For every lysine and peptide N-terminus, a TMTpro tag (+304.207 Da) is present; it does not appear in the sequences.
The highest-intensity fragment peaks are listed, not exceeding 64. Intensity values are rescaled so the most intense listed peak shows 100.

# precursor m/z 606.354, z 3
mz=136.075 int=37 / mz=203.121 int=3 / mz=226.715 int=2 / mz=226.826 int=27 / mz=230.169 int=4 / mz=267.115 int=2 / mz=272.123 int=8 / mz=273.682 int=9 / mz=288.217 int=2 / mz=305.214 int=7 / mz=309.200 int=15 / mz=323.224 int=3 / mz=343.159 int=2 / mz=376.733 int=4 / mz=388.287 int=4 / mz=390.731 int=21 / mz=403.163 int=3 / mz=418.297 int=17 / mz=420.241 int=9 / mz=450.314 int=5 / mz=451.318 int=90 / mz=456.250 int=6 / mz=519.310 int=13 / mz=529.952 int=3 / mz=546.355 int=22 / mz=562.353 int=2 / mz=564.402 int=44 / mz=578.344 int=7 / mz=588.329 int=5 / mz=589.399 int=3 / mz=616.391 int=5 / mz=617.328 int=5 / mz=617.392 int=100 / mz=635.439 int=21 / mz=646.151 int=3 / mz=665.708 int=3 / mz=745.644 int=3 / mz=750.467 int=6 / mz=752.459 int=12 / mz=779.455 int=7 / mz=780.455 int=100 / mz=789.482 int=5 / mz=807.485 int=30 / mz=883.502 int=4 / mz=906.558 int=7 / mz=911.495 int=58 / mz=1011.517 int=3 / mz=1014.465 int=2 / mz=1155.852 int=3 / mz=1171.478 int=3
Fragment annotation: 451.318 [y1 +K]; 564.402 [y2 +L]; 635.439 [y3 +A]; 750.467 [y4 +D]; 807.485 [y5 +G]; 906.558 [y6 +V]; 418.297 [b1 +L]; 546.355 [b2 +Q]; 617.392 [b3 +A]; 780.455 [b4 +Y]; 911.495 [b5 +M]; 789.482 [y5-H2O]; 589.399 [a3]; 752.459 [a4]; 883.502 [a5]; 272.123 [int(VGD)]; 343.159 [int(VGDA)]; 403.163 [int(MVGD)]; 136.075 [imm. Y]; 305.214 [intact tag]
Best candidate: LQAYMVGDALK
Conf.: firm, 99%
Calculated mass: 1816.0414 Da; Intensity explained: 76%; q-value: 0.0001; Protein's organism: Bdellovibrio bacteriovorus; Residues whose order the peaks leave open: none

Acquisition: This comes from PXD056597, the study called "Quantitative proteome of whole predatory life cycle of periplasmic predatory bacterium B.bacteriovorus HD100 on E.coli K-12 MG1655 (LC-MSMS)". Sample: Bdellovibrio bacteriovorus HD100. The sample: strain: HD100 and K-12 MG1655; material: cell pellet; genotype: wild type; medium: Ca/HEPES buffer. The protein sample was treated with trypsin for digestion. Measured on Orbitrap Fusion Lumos.